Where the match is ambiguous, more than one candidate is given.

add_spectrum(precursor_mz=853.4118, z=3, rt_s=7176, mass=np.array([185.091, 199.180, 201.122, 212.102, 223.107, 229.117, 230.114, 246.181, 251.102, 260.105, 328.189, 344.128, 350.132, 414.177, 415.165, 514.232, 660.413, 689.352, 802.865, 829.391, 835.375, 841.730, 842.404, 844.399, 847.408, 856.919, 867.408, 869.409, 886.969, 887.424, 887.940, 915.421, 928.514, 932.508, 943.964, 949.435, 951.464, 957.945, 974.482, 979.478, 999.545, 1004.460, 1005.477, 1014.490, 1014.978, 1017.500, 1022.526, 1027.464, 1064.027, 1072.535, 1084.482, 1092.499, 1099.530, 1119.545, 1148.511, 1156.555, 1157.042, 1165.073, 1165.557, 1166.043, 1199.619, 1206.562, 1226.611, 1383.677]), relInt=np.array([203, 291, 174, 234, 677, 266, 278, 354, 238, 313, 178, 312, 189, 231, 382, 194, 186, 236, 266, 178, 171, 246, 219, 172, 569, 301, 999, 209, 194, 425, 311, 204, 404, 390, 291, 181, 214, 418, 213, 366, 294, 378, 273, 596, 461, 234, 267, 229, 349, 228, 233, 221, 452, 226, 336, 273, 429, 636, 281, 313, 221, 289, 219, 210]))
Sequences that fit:
1. QTMAVISDMSQPLGFAIGNALEVK with a calcium ion in place of two protons (+37.947 Da) (unlocalised)	toss-up, 40%
2. something unlisted	toss-up, 60%
Fragment matches: 212.102 b2-H2O; 230.114 b2; 246.181 y2; 344.128 b3-NH3; 414.177 b4-H2O; 415.165 b4-NH3; 514.232 b5-NH3; 829.391 b8-NH3; 847.408 precursor-H2O^3; 856.919 y16^2; 949.435 y18-NH3^2; 957.945 y18^2; 1005.477 y19-H2O^2; 1014.490 y19^2; 1064.027 y20^2; 1099.530 y10; 1156.555 y11; 1165.073 y22^2; 1206.562 y23-H2O^2

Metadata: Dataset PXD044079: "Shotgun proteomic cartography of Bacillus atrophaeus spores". The sample was prepared from Bacillus atrophaeus ATCC 9372. Enzyme used for proteolysis: trypsin. The measurements were made on Q Exactive HF.